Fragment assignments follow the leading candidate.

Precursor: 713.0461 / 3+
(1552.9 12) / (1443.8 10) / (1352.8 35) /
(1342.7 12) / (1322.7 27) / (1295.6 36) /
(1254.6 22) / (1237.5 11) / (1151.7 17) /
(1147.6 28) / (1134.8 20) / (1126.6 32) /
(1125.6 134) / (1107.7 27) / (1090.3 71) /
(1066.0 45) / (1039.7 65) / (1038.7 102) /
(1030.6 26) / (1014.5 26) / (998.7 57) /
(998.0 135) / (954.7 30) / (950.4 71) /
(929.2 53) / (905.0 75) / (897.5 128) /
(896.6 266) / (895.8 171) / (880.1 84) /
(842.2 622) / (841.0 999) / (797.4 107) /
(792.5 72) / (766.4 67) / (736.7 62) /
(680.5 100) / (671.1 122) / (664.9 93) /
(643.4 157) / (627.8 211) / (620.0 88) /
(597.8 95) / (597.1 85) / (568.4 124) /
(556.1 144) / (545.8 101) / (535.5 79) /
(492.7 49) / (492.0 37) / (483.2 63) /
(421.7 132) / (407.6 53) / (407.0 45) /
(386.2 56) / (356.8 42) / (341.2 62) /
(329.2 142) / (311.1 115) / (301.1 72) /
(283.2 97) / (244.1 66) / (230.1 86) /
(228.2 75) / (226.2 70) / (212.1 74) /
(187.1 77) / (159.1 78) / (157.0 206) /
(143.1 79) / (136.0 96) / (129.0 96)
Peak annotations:
y2: 244.1
y8(2+): 421.7
y10: 1038.7
y11: 1125.6
y12(2+): 627.8
y13(2+): 671.1
y16(2+): 792.5
y17(2+): 841.0
y18(2+): 905.0
y19(2+): 954.7
y20(2+): 998.0
b2: 143.1
b3: 230.1
b4: 329.2
b9: 797.4
b14: 1295.6
y2-18: 226.2
y11-18: 1107.7
y13-18: 1322.7
b3-18: 212.1
y10+i: 1039.7
y11+i: 1126.6
Suggested sequence: AASVQPATASKSPVPSQQASPK
Reliability: very strong
Formula: C91H153N27O32
Precursor error: -0.5 ppm
Share of listed intensity explained: 40%
Bonds covered: 11 of 21
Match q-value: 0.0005
Species: Mus musculus
Observed mass: 2136.116 Da

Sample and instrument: The specimen is from Mus musculus. Experimental condition: strain: Swiss; material: brain synaptic membrane fraction; time: postnatal day 15. Protease used: trypsin. The fragmentation method was HCD, and the measurements were made on Orbitrap Fusion. Expect fragment mass errors of up to 0.5 m/z.